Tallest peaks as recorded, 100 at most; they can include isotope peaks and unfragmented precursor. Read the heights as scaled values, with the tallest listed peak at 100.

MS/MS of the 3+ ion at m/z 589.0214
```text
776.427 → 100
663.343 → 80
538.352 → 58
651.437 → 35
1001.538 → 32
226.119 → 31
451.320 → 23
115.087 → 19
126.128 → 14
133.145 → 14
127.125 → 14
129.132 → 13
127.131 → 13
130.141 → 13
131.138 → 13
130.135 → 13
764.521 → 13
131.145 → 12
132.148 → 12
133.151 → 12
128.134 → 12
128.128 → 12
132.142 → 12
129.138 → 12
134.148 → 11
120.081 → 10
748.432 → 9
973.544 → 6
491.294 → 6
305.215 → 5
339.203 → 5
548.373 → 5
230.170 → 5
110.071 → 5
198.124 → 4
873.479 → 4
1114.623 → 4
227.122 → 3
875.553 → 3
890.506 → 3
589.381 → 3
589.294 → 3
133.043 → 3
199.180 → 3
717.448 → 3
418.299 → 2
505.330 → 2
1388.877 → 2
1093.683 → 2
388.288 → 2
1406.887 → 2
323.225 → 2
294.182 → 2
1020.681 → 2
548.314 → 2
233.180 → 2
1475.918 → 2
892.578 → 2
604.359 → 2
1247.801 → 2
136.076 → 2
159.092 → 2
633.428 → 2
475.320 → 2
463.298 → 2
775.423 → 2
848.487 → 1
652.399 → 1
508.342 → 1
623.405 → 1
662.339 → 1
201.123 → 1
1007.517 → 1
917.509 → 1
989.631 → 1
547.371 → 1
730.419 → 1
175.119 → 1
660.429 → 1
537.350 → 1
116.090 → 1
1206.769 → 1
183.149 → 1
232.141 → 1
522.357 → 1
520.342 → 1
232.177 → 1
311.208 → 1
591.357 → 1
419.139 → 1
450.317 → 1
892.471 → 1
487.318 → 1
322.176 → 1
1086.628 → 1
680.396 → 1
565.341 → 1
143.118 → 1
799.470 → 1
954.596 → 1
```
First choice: (+304.21)-WGDLPQIISK(+304.21) - 99%
Formula: C70[13C]14H135N15[15N]4O21
Precursor error: -0.4 ppm
Matched intensity: 83%
Cleavages seen: 9 of 9
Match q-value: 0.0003
Order taken from the database: none
Fragment assignments: 451.320 y1, 538.352 y2, 651.437 y3, 764.521 y4, 892.578 y5, 989.631 y6, 491.294 b1, 548.314 b2, 663.343 b3, 776.427 b4, 873.479 b5, 1001.538 b6, 1114.623 b7, 520.342 y2-H2O, 633.428 y3-H2O, 875.553 y5-NH3, 463.298 a1, 748.432 a4, 973.544 a6, 1086.628 a7, 198.124 internal-PQ-CO, 201.123 internal-IS, 226.119 internal-PQ, 339.203 internal-LPQ, 159.092 imm W, 305.215 intact tag, 126.128 tag reporter, 127.125 tag reporter, 127.131 tag reporter, 128.128 tag reporter, 128.134 tag reporter, 129.132 tag reporter, 129.138 tag reporter, 130.135 tag reporter, 130.141 tag reporter, 131.138 tag reporter, 131.145 tag reporter, 132.142 tag reporter, 132.148 tag reporter, 133.145 tag reporter, 133.151 tag reporter, 134.148 tag reporter, 227.122 internal-PQ iso1

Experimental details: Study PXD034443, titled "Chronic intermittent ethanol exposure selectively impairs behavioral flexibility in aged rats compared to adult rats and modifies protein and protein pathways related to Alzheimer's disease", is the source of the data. Derived from Rattus norvegicus. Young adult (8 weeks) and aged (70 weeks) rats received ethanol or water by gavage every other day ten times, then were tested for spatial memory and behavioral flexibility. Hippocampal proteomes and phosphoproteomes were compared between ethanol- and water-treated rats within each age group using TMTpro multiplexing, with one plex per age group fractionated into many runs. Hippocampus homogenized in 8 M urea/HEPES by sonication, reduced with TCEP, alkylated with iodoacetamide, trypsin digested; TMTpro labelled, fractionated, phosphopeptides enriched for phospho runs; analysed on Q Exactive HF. Experimental condition: material: hippocampus; time: young adult (8 weeks old at start); tmt mix: ethanol gavage and water gavage rats; fraction: 15. Proteolysis: trypsin. Instrument: Q Exactive HF.